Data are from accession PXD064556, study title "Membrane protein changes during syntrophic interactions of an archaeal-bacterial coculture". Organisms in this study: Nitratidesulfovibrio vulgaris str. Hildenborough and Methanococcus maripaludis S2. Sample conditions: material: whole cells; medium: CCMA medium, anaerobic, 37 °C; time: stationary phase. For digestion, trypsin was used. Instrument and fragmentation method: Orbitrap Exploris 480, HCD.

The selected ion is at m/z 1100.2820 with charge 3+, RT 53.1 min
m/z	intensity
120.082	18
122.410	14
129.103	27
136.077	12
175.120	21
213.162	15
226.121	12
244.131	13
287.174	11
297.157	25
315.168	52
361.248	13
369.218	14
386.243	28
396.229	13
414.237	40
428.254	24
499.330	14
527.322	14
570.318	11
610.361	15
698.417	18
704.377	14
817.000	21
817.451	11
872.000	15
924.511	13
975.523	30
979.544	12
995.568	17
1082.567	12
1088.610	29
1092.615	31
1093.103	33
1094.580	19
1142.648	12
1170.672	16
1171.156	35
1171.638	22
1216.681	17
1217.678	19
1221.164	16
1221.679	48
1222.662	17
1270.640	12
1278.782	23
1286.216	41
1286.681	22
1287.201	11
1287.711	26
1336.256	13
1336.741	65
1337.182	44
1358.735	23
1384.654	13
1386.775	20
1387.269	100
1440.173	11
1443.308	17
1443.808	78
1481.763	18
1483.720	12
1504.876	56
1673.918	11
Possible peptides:
1) VGSAVLTTETGVNLAVIDSLAAQLSALQESGKR - 90%
Chemical formula: C141H244N40O50
Theoretical neutral mass: 3297.7780 Da
Share of listed intensity explained: 39%
From protein: Glutamate 5-kinase (proB, Q72DJ9)
Measured neutral mass: 3297.824 Da
Peak labels:
120.082	18	?
122.410	14	?
129.103	27	a2
136.077	12	?
175.120	21	y1
213.162	15	?
226.121	12	b3-H2O
244.131	13	b3
287.174	11	a4
297.157	25	b4-H2O
315.168	52	b4
361.248	13	?
369.218	14	?
386.243	28	a5
396.229	13	b5-H2O
414.237	40	b5
428.254	24	?
499.330	14	a6
527.322	14	b6
570.318	11	?
610.361	15	b7-H2O
698.417	18	?
704.377	14	y6
817.000	21	?
817.451	11	y7
872.000	15	?
924.511	13	?
975.523	30	y9
979.544	12	?
995.568	17	?
1082.567	12	?
1088.610	29	y10
1092.615	31	y21++
1093.103	33	?
1094.580	19	precursor-NH3+++
1142.648	12	?
1170.672	16	y23++
1171.156	35	?
1171.638	22	?
1216.681	17	y11
1217.678	19	y11 iso1
1221.164	16	y24++
1221.679	48	?
1222.662	17	?
1270.640	12	?
1278.782	23	?
1286.216	41	?
1286.681	22	?
1287.201	11	?
1287.711	26	y12
1336.256	13	?
1336.741	65	?
1337.182	44	?
1358.735	23	y13
1384.654	13	?
1386.775	20	y27++
1387.269	100	?
1440.173	11	?
1443.308	17	y28++
1443.808	78	?
1481.763	18	?
1483.720	12	?
1504.876	56	?
1673.918	11	y16